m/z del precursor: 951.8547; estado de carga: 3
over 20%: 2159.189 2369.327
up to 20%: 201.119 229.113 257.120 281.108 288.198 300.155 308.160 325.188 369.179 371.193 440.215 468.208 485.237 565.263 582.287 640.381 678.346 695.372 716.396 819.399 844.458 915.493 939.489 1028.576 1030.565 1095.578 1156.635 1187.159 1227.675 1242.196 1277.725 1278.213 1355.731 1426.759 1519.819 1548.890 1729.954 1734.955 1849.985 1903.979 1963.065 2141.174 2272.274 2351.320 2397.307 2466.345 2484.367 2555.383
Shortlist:
1. DLAANPIPVLDGELVGALRPSDAPLSPR - 90%
PTMs: none
Formula: C126H209N35O40
Error: +0.9 ppm
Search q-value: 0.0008
Observed mass: 2852.542 Da
Explained peaks:
mz,ion
300.155,b3
325.188,internal-NPI
371.193,b4
468.208,b5-NH3
485.237,b5
565.263,b6-NH3
582.287,b6
640.381,y6
678.346,b7-NH3
695.372,b7
939.489,y9
1242.196,y24²⁺
1548.890,y15
1734.955,y17
1849.985,y18
1963.065,y19
2141.174,y21-H2O
2159.189,y21
2272.274,y22
2351.320,y23-H2O
2369.327,y23
2466.345,y24-NH3

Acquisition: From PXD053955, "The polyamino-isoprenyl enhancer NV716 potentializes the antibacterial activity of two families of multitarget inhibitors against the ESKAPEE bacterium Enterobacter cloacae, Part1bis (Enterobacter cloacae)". The sample analysed here came from Enterobacter cloacae. Sample conditions: strain: ATCC 23355; material: cell lysate; extract: streptavidin enrichment of click-labelled proteins. The proteins had been digested by trypsin. Instrument of acquisition: Q Exactive Plus. Multiply charged fragments may be listed at their singly charged m/z, since the data were charge-deconvoluted.